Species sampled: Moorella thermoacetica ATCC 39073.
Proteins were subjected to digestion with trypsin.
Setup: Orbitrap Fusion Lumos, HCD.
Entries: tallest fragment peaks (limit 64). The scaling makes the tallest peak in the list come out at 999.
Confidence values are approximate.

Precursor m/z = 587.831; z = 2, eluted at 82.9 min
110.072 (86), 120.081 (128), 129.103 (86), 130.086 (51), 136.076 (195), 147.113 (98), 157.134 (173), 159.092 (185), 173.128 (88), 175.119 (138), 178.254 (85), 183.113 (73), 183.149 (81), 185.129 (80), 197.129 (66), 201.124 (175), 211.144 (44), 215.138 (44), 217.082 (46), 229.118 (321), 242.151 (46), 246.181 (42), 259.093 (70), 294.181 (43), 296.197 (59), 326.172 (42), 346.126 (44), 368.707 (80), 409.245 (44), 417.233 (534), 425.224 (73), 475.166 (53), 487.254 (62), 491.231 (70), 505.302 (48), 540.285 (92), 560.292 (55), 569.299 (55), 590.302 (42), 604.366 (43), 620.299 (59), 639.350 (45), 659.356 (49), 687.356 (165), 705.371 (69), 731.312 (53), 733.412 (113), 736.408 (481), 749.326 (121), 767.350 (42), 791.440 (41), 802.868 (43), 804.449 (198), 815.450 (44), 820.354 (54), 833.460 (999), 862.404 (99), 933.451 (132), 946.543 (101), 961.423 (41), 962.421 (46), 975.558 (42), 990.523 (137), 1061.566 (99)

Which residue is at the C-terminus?
Lysine [K].

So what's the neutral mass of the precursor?
Evaluating 2 × (m/z − 1.00728) gives 1173.647 Da.

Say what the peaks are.
147.113 = y1+; 246.181 = y2+; 409.245 = y3+; 540.285 = y4+; 639.350 = y5+; 736.408 = y6+; 368.707 = y6++; 833.460 = y7+; 417.233 = y7++; 946.543 = y8+; 1061.566 = y9+; 229.118 = b2+; 129.103 = y1-H2O+; 130.086 = y1-NH3+; 201.124 = a2+; 183.149 = internal LP-CO; 197.129 = internal PV; 211.144 = internal LP; 294.181 = internal PPV; 326.172 = internal DLP; 425.224 = internal PPVM; 491.231 = internal PVMY; 590.302 = internal PVMYV; 687.356 = internal PPVMYV; 136.076 = Y immonium

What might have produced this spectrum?
LDLPPVMYVK
P(correct): 0.99
Probably co-isolated: ALWAEVTSGLK [z=2] - 185.129 = b2+; 505.302 = y5+; 604.366 = y6+; 733.412 = y7+; 804.449 = y8+; 990.523 = y9+